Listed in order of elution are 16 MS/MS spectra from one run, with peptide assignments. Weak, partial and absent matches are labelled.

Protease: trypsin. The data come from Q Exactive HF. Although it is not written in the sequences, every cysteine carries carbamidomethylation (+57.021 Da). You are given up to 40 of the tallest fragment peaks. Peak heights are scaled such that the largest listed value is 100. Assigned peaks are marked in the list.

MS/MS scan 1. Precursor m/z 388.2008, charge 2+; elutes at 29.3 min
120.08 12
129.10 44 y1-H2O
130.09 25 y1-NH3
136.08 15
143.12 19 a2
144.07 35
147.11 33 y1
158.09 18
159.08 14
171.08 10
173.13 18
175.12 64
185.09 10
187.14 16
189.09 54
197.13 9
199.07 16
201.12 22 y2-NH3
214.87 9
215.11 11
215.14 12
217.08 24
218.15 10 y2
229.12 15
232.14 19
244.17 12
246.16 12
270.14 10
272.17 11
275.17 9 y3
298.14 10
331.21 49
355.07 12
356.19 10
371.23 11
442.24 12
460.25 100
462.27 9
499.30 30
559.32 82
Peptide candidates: {"VASDQGAK": "toss-up, 40%", "VTDDIGR": "long shot, 10%"}
More than one peptide fits the precursor and some of the fragments.

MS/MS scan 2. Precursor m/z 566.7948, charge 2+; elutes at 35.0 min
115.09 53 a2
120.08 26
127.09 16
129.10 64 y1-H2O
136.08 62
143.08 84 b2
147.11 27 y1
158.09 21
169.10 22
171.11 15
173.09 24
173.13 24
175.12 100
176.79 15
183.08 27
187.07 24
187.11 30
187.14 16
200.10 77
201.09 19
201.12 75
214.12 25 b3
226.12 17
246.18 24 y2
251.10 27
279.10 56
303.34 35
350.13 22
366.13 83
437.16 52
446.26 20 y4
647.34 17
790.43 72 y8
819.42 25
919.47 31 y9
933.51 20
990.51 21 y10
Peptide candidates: {"AAAEGSTVAEVK": "very likely, 95%"}
Formula: C47H81N13O19 | Monoisotopic mass: 1131.5772 Da | Precursor error: -1.9 ppm | Share of listed intensity explained: 31% | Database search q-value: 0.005

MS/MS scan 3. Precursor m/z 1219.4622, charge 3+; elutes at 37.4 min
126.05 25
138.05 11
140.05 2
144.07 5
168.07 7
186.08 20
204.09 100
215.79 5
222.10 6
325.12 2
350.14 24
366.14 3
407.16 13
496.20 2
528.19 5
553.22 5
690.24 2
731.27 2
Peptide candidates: unknown

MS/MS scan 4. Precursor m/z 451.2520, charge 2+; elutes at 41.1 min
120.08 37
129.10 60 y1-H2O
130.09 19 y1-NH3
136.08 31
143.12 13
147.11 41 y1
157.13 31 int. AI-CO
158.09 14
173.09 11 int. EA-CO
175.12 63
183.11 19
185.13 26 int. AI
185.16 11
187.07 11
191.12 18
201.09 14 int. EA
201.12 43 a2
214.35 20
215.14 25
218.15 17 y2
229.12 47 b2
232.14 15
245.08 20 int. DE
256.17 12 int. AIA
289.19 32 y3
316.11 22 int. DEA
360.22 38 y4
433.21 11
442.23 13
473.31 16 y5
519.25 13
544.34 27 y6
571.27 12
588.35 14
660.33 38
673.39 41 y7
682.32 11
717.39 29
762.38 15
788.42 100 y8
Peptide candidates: {"IDEAIAAAK": "near certain, 99%"}
Formula: C39H68N10O14 | Monoisotopic mass: 900.4916 Da | Precursor error: -2.4 ppm | Share of listed intensity explained: 59% | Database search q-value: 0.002

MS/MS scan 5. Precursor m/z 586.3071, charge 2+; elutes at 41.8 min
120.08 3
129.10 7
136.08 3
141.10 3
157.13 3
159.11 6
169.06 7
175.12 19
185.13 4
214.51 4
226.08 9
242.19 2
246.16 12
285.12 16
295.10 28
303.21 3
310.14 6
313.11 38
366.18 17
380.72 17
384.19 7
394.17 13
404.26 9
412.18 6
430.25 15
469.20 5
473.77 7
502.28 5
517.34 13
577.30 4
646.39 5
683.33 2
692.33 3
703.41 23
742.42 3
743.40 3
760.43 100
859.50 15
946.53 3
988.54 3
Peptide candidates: unassigned

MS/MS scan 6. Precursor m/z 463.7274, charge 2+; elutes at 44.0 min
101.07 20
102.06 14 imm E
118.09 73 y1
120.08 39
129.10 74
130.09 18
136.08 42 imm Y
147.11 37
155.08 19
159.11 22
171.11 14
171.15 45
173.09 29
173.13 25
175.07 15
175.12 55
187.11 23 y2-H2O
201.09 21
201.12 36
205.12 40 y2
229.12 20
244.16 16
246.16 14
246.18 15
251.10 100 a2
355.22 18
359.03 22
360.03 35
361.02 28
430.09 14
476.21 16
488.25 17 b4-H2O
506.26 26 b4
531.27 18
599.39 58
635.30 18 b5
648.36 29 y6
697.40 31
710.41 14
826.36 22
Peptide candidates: {"DYKVESSV": "very likely, 90%"}
Formula: C40H63N9O16 | Monoisotopic mass: 925.4393 Da | Precursor error: +1.0 ppm | Share of listed intensity explained: 32% | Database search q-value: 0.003

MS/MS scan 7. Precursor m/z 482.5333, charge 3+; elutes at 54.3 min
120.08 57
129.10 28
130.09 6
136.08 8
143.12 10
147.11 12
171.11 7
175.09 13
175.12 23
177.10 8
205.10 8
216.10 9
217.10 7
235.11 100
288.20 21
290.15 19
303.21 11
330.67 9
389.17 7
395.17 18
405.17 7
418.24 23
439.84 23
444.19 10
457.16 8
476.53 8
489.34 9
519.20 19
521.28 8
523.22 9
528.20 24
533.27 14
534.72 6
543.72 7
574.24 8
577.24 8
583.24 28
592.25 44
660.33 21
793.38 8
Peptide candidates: unidentified

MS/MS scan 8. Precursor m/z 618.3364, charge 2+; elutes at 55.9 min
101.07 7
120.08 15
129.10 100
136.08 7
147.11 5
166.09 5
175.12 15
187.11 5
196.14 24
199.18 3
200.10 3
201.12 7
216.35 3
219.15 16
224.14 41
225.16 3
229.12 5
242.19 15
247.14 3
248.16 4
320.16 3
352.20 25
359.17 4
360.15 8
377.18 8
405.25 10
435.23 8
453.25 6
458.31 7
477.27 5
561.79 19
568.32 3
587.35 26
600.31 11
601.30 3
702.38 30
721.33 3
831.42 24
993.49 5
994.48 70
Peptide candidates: unassigned

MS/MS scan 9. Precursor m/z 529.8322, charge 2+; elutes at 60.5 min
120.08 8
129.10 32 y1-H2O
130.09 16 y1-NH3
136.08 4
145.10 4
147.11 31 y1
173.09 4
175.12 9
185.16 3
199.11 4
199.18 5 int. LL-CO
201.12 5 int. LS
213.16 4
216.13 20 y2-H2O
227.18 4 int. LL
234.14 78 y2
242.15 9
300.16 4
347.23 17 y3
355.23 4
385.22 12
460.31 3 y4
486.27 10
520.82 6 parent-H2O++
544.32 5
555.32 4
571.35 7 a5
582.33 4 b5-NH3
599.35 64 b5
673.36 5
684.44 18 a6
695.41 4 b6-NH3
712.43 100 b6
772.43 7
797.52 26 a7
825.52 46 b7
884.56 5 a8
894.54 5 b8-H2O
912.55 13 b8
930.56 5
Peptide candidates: {"NKKLDLLSK": "likely, 70%"}

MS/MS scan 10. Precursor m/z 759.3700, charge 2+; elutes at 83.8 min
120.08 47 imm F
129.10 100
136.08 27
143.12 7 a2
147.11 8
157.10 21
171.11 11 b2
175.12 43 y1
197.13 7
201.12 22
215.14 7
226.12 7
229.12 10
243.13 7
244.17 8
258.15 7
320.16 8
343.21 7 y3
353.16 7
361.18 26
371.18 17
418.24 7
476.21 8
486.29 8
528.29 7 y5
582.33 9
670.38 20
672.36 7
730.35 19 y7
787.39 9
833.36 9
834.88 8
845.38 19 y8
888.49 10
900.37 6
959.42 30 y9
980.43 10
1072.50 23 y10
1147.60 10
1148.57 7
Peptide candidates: {"GLAGFLNDSDNAPAR": "near certain, 98%"}
Formula: C64H100N20O23 | Monoisotopic mass: 1516.7270 Da | Precursor error: -1.0 ppm | Share of listed intensity explained: 34% | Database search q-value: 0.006

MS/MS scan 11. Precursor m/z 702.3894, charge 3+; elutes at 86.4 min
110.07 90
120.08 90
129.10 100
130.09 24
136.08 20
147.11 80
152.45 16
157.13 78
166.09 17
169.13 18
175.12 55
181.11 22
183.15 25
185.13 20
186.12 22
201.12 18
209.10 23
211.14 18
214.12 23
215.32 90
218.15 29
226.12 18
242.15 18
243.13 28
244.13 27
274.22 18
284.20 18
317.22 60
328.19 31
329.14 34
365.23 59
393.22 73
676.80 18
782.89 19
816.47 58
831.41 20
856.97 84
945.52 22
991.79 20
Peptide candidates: no confident match

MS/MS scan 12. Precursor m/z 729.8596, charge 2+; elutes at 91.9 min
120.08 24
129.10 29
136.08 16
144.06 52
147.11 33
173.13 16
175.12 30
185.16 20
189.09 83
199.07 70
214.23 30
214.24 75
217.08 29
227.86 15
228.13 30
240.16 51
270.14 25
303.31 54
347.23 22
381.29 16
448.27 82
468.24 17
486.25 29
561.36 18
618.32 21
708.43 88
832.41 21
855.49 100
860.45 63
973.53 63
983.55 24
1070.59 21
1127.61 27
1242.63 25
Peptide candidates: unknown

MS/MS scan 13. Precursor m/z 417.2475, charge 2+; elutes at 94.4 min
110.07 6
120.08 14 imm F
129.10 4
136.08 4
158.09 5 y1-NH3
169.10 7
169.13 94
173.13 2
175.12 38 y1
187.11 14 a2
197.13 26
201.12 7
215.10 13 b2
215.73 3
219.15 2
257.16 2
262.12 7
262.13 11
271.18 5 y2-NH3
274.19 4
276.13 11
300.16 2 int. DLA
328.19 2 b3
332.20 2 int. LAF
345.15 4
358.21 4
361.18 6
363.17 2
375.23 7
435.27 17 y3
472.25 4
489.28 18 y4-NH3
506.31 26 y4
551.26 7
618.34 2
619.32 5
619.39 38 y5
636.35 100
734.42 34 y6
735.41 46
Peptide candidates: {"VDLAFLR": "very likely, 85%"}
Formula: C39H64N10O10 | Monoisotopic mass: 832.4807 Da | Precursor error: -0.3 ppm | Share of listed intensity explained: 38% | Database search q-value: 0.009 | From protein: Collagen alpha-4(VI) chain (Col6a4, A0A2B4RH85)

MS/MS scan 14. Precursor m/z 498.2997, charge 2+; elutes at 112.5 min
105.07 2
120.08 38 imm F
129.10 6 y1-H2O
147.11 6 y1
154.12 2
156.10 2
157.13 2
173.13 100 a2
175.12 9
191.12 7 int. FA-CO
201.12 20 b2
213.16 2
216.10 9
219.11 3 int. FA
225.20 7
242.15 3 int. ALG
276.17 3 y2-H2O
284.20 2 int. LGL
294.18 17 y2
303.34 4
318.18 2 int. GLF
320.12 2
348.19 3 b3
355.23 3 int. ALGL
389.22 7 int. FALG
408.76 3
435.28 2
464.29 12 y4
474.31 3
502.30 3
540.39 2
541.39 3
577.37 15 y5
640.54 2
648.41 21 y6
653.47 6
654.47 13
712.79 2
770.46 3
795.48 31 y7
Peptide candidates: {"SLFALGLFK": "very likely, 95%"}
Formula: C50H78N10O11 | Monoisotopic mass: 994.5852 Da | Precursor error: -0.3 ppm | Share of listed intensity explained: 78% | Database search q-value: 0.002

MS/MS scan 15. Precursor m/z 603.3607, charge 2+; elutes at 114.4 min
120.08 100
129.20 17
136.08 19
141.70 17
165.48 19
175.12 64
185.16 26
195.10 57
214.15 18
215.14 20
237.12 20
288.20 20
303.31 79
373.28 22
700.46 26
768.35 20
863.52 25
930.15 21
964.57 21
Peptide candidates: no reliable match

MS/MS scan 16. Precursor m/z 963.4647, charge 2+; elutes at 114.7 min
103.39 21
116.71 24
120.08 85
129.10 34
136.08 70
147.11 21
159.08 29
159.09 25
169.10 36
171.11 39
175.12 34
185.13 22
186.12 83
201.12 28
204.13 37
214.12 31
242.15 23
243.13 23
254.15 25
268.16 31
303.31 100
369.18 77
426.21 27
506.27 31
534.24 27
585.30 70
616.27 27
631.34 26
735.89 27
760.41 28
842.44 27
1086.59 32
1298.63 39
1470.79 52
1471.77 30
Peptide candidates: no confident match